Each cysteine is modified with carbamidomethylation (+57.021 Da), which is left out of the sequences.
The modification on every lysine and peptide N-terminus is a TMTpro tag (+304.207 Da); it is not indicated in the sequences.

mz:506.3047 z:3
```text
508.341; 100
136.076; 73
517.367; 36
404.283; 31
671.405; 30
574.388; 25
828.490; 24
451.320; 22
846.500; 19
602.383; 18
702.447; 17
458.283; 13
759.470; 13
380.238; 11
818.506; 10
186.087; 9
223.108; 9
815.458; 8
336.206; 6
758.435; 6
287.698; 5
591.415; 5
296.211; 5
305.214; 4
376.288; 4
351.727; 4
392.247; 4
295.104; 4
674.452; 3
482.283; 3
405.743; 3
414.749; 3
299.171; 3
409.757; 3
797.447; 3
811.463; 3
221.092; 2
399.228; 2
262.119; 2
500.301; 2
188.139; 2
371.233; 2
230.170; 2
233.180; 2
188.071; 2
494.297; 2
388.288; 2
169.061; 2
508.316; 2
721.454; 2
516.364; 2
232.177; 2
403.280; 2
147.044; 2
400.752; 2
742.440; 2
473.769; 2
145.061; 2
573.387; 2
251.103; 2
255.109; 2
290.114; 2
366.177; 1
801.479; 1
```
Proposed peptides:
* VLGQGSYGK (prob. 99%)
PTMs: only the fixed ones
Chemical formula: C56[13C]14H115N13[15N]4O19
Theoretical neutral mass: 1515.8906 Da
Precursor error: +1.1 ppm
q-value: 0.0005
Order not shown by the fragments: none
Explained peaks: imm Y (136.076); int(GS) (145.061); int(GQ) (186.087); int(YG) (221.092); int(SY-28) (223.108); int(SY) (251.103); int(LGQ) (299.171); whole tag (305.214); y3^2+ (336.206); a1 (376.288); y5-18^2+ (399.228); b1 (404.283); y1 (451.320); precursor-18^3+ (500.301); y2 (508.341); b2 (517.367); b3 (574.388); y3 (671.405); a4 (674.452); b4 (702.447); b5-17 (742.440); y4 (758.435); b5 (759.470); y5-18 (797.447); y5 (815.458); a6 (818.506); b6-18 (828.490); b6 (846.500)

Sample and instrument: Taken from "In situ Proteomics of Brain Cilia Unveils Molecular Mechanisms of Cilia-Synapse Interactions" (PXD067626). The sample is from Mus musculus. Sample details: extract: streptavidin-enriched biotinylated proteins; fraction: fraction 9. The proteins were cleaved with trypsin. The spectra were recorded with HCD fragmentation.